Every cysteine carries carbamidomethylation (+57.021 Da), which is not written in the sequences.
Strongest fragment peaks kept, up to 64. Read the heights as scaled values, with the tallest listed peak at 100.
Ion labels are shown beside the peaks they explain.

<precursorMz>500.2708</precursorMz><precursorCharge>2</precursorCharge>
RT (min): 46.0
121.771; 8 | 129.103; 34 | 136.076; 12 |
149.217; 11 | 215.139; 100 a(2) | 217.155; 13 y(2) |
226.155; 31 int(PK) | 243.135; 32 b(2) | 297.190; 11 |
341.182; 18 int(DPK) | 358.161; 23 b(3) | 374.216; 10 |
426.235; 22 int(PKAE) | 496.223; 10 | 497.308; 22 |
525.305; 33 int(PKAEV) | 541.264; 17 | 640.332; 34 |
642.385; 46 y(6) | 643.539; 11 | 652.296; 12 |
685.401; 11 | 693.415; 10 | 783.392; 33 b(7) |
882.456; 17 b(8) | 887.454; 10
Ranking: {"LEDPKAEVV": "very high, 99%"}
Calculated monoisotopic mass: 998.5284 Da
Precursor mass error: -1.4 ppm
Share of listed intensity explained: 62%
Bonds covered: 4 of 8
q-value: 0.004
Neutral mass: 998.527 Da
Specificity: one end was not made by the enzyme
Order not shown by the fragments: L1-E2, P4-E7

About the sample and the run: Cleaved with Asp-N. Fragmentation was carried out by HCD, with Orbitrap Exploris 480 as the instrument.